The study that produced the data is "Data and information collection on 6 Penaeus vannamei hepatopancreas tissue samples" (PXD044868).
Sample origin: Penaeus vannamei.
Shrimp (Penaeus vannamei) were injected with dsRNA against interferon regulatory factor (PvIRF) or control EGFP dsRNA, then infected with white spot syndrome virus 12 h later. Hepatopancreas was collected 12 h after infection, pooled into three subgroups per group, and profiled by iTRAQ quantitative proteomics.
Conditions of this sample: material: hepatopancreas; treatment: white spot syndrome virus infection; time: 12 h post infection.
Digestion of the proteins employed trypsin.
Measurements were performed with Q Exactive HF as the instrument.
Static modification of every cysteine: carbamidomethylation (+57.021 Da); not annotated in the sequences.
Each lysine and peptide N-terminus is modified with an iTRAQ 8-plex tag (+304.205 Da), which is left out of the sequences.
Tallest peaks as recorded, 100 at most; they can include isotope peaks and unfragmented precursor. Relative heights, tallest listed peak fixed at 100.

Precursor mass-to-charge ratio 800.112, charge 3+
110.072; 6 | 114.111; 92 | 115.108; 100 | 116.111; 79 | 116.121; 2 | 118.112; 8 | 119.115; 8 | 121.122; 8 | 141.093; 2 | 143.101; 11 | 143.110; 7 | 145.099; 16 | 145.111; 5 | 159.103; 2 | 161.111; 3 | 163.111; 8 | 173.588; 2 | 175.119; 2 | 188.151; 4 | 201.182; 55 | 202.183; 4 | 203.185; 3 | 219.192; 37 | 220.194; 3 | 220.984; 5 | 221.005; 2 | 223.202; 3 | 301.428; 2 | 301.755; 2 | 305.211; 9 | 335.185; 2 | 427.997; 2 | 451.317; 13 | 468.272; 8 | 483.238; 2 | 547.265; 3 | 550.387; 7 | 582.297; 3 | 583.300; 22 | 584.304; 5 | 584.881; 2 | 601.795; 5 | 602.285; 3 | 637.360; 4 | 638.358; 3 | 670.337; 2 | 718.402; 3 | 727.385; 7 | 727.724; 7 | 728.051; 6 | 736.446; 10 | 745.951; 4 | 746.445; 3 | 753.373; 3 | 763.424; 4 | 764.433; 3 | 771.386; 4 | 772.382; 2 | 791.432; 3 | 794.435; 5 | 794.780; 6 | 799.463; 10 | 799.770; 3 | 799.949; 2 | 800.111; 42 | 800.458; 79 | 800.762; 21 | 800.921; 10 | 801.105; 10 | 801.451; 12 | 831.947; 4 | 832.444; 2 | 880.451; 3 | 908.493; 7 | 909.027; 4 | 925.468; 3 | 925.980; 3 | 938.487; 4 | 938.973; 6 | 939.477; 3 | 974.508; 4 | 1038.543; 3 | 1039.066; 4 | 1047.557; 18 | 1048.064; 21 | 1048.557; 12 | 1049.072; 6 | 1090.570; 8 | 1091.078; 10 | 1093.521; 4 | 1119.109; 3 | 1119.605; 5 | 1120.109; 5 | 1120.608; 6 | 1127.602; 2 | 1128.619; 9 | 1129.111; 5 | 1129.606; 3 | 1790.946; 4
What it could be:
* YDSTHGQHKGEVK (99%)
Mods: only the fixed ones
Monoisotopic mass: 2397.3169 Da
Backbone bonds with an ion: 11 of 12
Neutral mass: 2397.314 Da
Residues whose order the peaks leave open: G10-E11
Interpreted peaks: reporter at 115.108; reporter at 114.111; reporter at 116.111; parent(3+) at 800.111; b2 at 583.300; y1 at 451.317; y4 at 736.446; intact tag at 305.211; b1 at 468.272; reporter at 119.115; reporter at 118.112; reporter at 121.122; y2 at 550.387; imm H at 110.072; b2+i at 584.304; parent-NH3(3+) at 794.435; b7 at 1093.521; b9(2+) at 831.947; y8(2+) at 745.951; b12(2+) at 974.508; b4 at 771.386; b4-H2O at 753.373; b7(2+) at 547.265; b3 at 670.337; b9(2+)+i at 832.444; y5(2+) at 584.881; b6(2+) at 483.238; reporter at 116.121